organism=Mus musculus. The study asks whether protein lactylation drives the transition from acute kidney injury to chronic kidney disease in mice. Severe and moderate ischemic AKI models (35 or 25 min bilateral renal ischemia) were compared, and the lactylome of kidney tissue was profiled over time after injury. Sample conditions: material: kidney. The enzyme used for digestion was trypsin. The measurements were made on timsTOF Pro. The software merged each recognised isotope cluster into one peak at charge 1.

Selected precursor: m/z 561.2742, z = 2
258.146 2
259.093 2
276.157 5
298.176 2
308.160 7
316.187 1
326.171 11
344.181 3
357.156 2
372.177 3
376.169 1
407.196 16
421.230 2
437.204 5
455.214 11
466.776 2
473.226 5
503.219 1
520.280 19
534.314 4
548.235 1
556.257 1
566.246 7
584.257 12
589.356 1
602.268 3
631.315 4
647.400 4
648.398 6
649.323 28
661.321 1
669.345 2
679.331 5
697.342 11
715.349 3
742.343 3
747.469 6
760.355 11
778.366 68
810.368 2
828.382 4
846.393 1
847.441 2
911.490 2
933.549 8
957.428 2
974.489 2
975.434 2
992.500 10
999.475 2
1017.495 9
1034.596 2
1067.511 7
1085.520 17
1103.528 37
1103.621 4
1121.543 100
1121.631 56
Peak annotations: y2 = 276.16, y3 = 407.20, y4 = 520.28, y5 = 649.32, y6 = 778.37, y7 = 992.50, b2 = 344.18, b3 = 473.23, b4 = 602.27, b5 = 715.35, b6 = 846.39, b7 = 975.43, y2-H2O = 258.15, y5-H2O = 631.32, y6-H2O = 760.36, y7-H2O = 974.49, b2-H2O = 326.17, b3-H2O = 455.21, b4-H2O = 584.26, b5-H2O = 697.34, b6-H2O = 828.38, b7-H2O = 957.43, a2 = 316.19, precursor = 1121.54, internal-EE = 259.09, internal-EEL = 372.18, internal-EELM = 503.22
Match: EK[hydroxyisobutyryl]EELMEK
Match confidence: high, 90%
Chemical formula: C47H80N10O19S
Theoretical neutral mass: 1120.5322 Da
Mass error: +1.5 ppm
From protein: Moesin (Msn, P26041)
Residues: 343-350
Protein's organism: Mus musculus
Measured neutral mass: 1120.534 Da
Residues whose order the peaks leave open: none